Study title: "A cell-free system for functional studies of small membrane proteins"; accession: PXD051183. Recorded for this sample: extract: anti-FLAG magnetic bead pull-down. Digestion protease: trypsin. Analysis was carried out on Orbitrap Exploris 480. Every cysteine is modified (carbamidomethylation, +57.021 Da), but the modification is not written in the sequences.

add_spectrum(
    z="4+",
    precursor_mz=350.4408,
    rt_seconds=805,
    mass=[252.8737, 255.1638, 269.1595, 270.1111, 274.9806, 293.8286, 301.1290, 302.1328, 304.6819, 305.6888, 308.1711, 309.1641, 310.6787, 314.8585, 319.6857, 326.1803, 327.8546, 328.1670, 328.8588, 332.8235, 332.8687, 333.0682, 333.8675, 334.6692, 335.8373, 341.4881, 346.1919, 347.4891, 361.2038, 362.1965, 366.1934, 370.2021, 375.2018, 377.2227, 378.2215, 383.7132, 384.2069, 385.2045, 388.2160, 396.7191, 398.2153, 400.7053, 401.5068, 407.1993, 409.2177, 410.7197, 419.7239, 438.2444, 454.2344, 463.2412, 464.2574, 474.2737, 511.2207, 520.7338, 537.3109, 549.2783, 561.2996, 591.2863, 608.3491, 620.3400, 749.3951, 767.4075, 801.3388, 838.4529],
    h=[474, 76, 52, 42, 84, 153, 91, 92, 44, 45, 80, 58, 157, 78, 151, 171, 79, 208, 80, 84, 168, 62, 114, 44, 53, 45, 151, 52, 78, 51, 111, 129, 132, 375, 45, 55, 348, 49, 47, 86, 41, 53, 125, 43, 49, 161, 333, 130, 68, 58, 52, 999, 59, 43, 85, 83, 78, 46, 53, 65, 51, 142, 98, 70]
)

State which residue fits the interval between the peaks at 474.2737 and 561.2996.
Spacing 87.0259 -> serine (S), residue mass 87.0320.

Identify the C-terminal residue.
Lysine (K).

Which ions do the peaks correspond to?
y(3) +MVK 377.2227
y(4) +P 474.2737
y(5) +S 561.2996
b(4) 438.2444
b(5) +V 537.3109
b(5)^2 269.1595
b(6)^2 +T 319.6857
b(7) +E 767.4075
b(7)^2 384.2069
b(8) +A 838.4529
b(8)^2 419.7239
b(9)^2 +S 463.2412
b(9)^3 309.1641
b(6)-H2O 620.3400
b(6)-H2O^2 310.6787
b(7)-H2O 749.3951
b(7)-H2O^2 375.2018
b(8)-H2O^2 410.7197
b(9)-H2O^2 454.2344
TEA internal 302.1328
HAV internal 308.1711
PMV internal 328.1670
HAVT internal 409.2177

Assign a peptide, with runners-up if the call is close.
TKHAVTEASPMVK
Confidence: secure

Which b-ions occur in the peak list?
b4, b5, b6, b7, b8 and b9.

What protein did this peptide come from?
Small ribosomal subunit protein bS6 (rpsF, P0A4D1), residues 92 to 104.

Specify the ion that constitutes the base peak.
m/z 474.2737 is labelled y(4), which refers to the last 4 residues (PMVK), charge 1+.